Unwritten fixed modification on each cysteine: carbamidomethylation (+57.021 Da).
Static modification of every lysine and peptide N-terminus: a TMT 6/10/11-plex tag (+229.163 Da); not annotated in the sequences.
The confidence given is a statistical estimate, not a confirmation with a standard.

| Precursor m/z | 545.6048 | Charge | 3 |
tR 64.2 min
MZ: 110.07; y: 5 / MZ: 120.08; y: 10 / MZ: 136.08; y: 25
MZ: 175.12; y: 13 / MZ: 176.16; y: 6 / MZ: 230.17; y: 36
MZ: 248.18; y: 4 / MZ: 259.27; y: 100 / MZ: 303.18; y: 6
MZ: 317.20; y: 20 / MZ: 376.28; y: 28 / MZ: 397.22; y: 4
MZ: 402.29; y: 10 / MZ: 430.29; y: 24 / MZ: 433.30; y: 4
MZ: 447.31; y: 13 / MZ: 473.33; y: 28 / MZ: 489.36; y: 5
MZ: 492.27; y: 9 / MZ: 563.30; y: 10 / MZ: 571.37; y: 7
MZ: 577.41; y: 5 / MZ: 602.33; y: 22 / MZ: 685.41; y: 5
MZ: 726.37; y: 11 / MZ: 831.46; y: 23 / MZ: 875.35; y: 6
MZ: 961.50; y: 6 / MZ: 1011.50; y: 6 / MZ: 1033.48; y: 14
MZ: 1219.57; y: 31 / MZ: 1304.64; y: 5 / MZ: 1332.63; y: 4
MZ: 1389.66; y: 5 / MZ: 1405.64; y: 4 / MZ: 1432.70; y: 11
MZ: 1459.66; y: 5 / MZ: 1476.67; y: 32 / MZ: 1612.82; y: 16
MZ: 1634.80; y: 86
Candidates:
1) ADFYVADIGEGAR, carrying a sodium ion in place of a proton (+21.982 Da) at an undetermined site (confidence 0.90)
Precursor neutral mass: 1633.793 Da
What each peak is:
y1	175.12
y3	303.18
y6	602.33
y11	1219.57
b3	563.30
b4	726.37
b7	1033.48
b10	1332.63
b11	1389.66
a10	1304.64
prec	1634.80
Imm-F	120.08
Imm-Y	136.08
intact tag	230.17

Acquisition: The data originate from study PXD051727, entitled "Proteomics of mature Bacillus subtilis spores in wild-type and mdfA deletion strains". The sample derives from Bacillus subtilis PY79. Experimental condition: strain: PY79; material: mature spores; extract: high pH reversed-phase peptide fraction; fraction: 2. Protein digestion was performed with trypsin. For these measurements the instrument was Orbitrap Fusion.